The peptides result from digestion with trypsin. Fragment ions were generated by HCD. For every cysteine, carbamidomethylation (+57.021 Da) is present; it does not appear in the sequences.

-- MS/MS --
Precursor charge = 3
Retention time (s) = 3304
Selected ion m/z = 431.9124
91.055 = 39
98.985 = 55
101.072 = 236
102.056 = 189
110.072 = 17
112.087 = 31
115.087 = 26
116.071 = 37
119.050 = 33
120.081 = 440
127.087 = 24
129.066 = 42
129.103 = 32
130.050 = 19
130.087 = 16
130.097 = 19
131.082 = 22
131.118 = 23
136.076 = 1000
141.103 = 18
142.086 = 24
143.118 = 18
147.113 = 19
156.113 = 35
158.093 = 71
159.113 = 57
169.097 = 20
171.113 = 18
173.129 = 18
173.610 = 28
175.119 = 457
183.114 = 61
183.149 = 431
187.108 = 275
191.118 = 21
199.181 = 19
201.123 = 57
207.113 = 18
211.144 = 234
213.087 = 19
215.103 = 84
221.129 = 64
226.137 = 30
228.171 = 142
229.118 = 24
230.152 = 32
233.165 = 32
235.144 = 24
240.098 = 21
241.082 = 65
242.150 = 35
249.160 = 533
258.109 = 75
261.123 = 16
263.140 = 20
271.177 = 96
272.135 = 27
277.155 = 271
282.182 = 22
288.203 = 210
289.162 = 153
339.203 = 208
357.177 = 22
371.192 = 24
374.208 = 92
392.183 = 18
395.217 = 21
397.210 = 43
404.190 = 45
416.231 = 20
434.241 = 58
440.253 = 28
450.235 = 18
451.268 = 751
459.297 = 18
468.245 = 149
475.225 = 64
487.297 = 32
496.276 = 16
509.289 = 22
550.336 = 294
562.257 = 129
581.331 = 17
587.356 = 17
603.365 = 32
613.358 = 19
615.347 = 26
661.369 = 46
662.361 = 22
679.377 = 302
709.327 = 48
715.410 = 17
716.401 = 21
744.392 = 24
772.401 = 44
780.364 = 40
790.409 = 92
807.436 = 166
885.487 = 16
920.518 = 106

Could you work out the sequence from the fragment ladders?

The precursor has m/z 431.9124 and charge 3+, which gives a neutral mass of 1292.715 Da.

Starting from water plus a proton (19.018), the y series reads from the C-terminus:
y1 175.119: +156.101 = R
y2 288.203: +113.084 = L/I
y3 451.268: +163.065 = Y
y4 550.336: +99.068 = V
y5 679.377: +129.041 = E
y6 807.436: +128.059 = Q
y7 920.518: +113.082 = L/I
From the end of the y ladder to the whole peptide (MH+): 373.20 = a gap, not read here

Here is the b series, read from the N-terminus and starting from a proton (1.007):
b2 277.155: +276.148 = maybe L/I + Y; order not shown
b3 374.208: +97.053 = P
b4 487.297: +113.089 = L/I
b5 615.347: +128.050 = Q
b6 744.392: +129.045 = E

That gives <276.148>PLQEVYLR; these steps do not settle the rest. L stands for leucine or isoleucine, which have the same mass.

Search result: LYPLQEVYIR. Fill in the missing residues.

The gap of 276.148 is LY, calculated 276.147.
The peptide's calculated mass is 1292.713 Da.

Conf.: 99%
Peaks accounted for:
Imm-Q: 101.072
Imm-E: 102.056
Imm-R-NH3: 112.087
Imm-Y: 136.076
y(1)-NH3: 158.093
y(1): 175.119
PL-CO internal: 183.149
EV-CO internal: 201.123
PL internal: 211.144
y(3)^2: 226.137
EV internal: 229.118
VY-CO internal: 235.144
QE-H2O internal: 240.098
LQ internal: 242.150
a(2): 249.160
QE internal: 258.109
YP internal: 261.123
VY internal: 263.140
y(2)-NH3: 271.177
b(2): 277.155
y(2): 288.203
PLQ internal: 339.203
QEV internal: 357.177
LQE internal: 371.192
b(3): 374.208
EVY internal: 392.183
y(6)-H2O^2: 395.217
y(3)-NH3: 434.241
y(3): 451.268
a(4): 459.297
PLQE internal: 468.245
b(4): 487.297
y(8)^2: 509.289
y(4): 550.336
a(5): 587.356
b(5): 615.347
y(5)-H2O: 661.369
y(5): 679.377
a(6): 716.401
b(6): 744.392
y(6)-NH3: 790.409
y(6): 807.436
y(7): 920.518
Probably co-isolated: DVLSVAFSADNR/3 at m/z 431.89, with b(2) 215.103, y(2) 289.162, y(3) 404.190, y(4) 475.225, y(5) 562.257, y(6) 709.327, y(7) 780.364